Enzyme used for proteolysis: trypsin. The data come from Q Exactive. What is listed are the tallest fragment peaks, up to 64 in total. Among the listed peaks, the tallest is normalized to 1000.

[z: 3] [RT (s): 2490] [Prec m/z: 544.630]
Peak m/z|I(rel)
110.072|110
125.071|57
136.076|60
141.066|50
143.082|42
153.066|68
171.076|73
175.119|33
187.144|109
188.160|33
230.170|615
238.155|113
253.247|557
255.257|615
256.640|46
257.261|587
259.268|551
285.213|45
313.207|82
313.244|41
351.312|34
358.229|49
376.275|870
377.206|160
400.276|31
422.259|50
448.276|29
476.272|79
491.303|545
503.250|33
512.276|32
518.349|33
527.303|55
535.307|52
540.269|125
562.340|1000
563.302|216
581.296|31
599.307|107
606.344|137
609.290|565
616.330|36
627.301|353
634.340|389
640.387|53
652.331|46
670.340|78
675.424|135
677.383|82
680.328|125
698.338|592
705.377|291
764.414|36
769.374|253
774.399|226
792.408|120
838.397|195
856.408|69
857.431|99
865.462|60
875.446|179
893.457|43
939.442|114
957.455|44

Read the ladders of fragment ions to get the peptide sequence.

Precursor m/z 544.630 at 3+ works out to 1630.868 Da neutral mass.

From a start of water plus a proton (19.018), the y ions read from the C-terminal end:
y1 376.275: +357.257 = K(+229.16)
y2 491.303: +115.028 = D
y3 562.340: +71.037 = A
y4 675.424: +113.084 = L/I
Delta mass, final y ion to intact peptide (MH+): 956.45 = an unassigned stretch

b series from the N-terminal end, starting value H+ (1.007):
b1 377.206: +376.199 = M(+15.99) with the terminal +229.16
b2 540.269: +163.063 = Y
b3 627.301: +87.032 = S
b4 698.338: +71.037 = A
b5 769.374: +71.036 = A
b6 856.408: +87.034 = S
b7 957.455: +101.047 = T

Peptide: [TMT6plex]-M[Oxidation]YSAASTIADK[TMT6plex] | calculated mass: 1630.864 Da. The steps do not tell L from I, so the letters chosen there are not shown by the ladders.

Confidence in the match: 0.99
Fragment annotation:
562.34 y3
376.28 y1
230.17 tag ion
698.34 b4
609.29 b3-H2O
491.30 y2
634.34 b4-CH4SO
627.30 b3
705.38 b5-CH4SO
769.37 b5
563.30 b3-CH4SO
838.40 b6-H2O
377.21 b1
675.42 y4
680.33 b4-H2O
540.27 b2
792.41 b6-CH4SO
939.44 b7-H2O
599.31 a3
476.27 b2-CH4SO
670.34 a4
856.41 b6
136.08 immonium Y
957.46 b7
893.46 b7-CH4SO
143.08 int AA
512.28 a2